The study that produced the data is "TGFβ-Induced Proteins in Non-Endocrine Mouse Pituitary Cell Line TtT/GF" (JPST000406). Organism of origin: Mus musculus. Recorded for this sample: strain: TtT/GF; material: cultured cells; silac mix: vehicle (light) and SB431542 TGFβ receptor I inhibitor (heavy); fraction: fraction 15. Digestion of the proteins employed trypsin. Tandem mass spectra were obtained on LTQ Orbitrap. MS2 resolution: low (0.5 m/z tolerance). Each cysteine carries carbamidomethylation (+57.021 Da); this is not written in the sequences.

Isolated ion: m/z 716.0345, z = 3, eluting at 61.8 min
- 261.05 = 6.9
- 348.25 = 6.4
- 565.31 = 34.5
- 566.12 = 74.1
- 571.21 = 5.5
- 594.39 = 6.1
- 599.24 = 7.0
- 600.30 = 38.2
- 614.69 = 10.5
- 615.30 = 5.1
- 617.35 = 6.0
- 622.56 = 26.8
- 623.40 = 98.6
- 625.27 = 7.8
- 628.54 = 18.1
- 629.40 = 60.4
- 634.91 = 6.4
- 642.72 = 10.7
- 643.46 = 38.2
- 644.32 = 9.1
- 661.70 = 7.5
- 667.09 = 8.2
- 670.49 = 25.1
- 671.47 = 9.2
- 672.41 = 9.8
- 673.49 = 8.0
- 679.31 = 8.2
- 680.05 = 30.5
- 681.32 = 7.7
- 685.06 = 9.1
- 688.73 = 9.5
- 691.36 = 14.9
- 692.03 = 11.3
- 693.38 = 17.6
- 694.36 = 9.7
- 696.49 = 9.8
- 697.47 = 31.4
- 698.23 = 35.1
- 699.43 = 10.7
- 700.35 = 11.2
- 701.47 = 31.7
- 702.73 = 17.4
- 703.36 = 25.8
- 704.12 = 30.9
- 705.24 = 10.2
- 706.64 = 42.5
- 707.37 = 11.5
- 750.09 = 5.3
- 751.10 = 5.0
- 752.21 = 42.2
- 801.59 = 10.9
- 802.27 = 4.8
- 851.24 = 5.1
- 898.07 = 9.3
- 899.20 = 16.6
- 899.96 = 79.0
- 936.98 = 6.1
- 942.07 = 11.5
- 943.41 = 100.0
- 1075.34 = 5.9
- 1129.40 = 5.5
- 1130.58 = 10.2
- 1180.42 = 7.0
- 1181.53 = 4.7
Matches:
#1 FLSPVVPNYDNVHPNYHK(+6) - fairly high, 85%
Modifications: a heavy SILAC label on K18
Molecular formula: C94[13C]6H142N26O27
Calculated mass: 2145.0739 Da
Cleavages seen: 8 of 17
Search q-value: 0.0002
Precursor neutral mass: 2145.082 Da
Fragment matches: [(261.05, "b_2"), (348.25, "b_3"), (565.31, "y_9 2+"), (600.30, "y_15 3+"), (625.27, "b_6-H2O"), (629.40, "y_16 3+"), (643.46, "b_6"), (644.32, "b_6 M+1"), (667.09, "y_17 3+"), (704.12, "y_11 2+"), (752.21, "y_12 2+"), (801.59, "y_6"), (802.27, "y_13 2+"), (899.96, "y_15 2+"), (943.41, "y_16 2+"), (1129.40, "y_9")]